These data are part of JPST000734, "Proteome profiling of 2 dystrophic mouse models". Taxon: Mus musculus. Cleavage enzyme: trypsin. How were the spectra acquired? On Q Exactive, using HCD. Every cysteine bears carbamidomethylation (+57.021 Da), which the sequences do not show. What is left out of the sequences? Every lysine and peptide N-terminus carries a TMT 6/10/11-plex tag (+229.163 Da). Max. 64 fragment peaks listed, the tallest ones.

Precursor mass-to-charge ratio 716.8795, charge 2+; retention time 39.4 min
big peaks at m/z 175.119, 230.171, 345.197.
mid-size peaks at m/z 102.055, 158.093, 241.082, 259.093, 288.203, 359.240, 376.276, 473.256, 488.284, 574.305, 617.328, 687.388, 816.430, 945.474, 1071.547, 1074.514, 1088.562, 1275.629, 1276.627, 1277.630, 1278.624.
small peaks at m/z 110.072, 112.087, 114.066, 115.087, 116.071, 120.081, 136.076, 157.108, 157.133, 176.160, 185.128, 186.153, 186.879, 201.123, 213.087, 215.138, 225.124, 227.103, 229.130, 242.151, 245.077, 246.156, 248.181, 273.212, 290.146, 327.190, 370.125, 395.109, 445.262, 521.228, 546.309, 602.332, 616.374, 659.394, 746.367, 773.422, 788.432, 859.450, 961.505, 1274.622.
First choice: DQTLQ(deam)EELAR [very high]
Molecular formula: C57[13C]4H102N15[15N]O23 | Mass error: +2.5 ppm | Bonds covered: 9 of 9 | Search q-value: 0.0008
Annotation: imm E 102.055, imm R-NH3 112.087, y1-H2O 157.108, internal LA-CO 157.133, y1-NH3 158.093, y1 175.119, internal LA 185.128, internal TL 215.138, y2-NH3 229.130, intact tag 230.171, internal Q(deam)E-H2O 241.082, y2 246.156, internal Q(deam)E 259.093, b1 345.197, y3 359.240, a2 445.262, b2 473.256, y4 488.284, a3 546.309, b3 574.305, y5 617.328, a4 659.394, b4 687.388, y6 746.367, a5 788.432, b5 816.430, y7 859.450, b6 945.474, b7 1074.514, y9 1088.562